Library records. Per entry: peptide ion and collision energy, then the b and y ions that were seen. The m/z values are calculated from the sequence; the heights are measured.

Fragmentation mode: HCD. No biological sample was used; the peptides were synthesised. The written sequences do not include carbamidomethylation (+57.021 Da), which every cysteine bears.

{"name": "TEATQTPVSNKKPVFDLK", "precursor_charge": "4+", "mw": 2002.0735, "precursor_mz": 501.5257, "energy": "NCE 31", "msms": [[147.113, 14, "y1+"], [231.098, 37, "b2+"], [260.197, 50, "y2+"], [302.135, 10, "b3+"], [359.710, 6, "y6++"], [375.224, 2, "y3+"], [403.182, 9, "b4+"], [457.938, 18, "y12+++"], [491.621, 5, "y13+++"], [522.292, 5, "y4+"], [531.241, 8, "b5+"], [588.343, 24, "y10++"], [632.289, 8, "b6+"], [637.877, 11, "y11++"], [686.403, 100, "y12++"], [718.413, 25, "y6+"], [736.927, 23, "y13++"], [800.956, 5, "y14++"], [846.508, 7, "y7+"], [851.480, 3, "y15++"], [1175.678, 4, "y10+"]]}

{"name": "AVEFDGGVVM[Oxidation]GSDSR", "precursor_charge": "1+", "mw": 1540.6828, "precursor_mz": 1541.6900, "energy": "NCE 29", "msms": [[175.119, 6, "y1+"], [262.151, 100, "y2+"], [377.178, 4, "y3+"], [464.210, 1, "y4+"], [521.231, 6, "y5+"], [676.294, 4, "b7+"], [775.362, 7, "b8+"], [874.430, 7, "b9+"], [980.447, 73, "y10+"], [1021.466, 2, "b10+"], [1095.474, 2, "y11+"], [1242.542, 7, "y12+"], [1280.546, 3, "b13+"]]}

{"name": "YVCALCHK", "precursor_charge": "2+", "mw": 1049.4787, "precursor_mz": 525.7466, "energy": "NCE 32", "msms": [[147.113, 9, "y1+"], [263.139, 19, "b2+"], [284.172, 13, "y2+"], [394.681, 29, "y6++"], [423.170, 10, "b3+"], [444.202, 23, "y3+"], [444.215, 23, "y7++"], [494.207, 2, "b4+"], [557.286, 15, "y4+"], [628.324, 25, "y5+"], [788.354, 100, "y6+"], [887.423, 10, "y7+"], [904.380, 3, "b7+"]]}

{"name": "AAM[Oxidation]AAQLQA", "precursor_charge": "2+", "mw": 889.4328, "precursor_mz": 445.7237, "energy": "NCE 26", "msms": [[218.114, 23, "y2+"], [290.117, 23, "b3+"], [361.154, 20, "b4+"], [432.191, 52, "b5+"], [560.250, 100, "b6+"], [673.334, 37, "b7+"]]}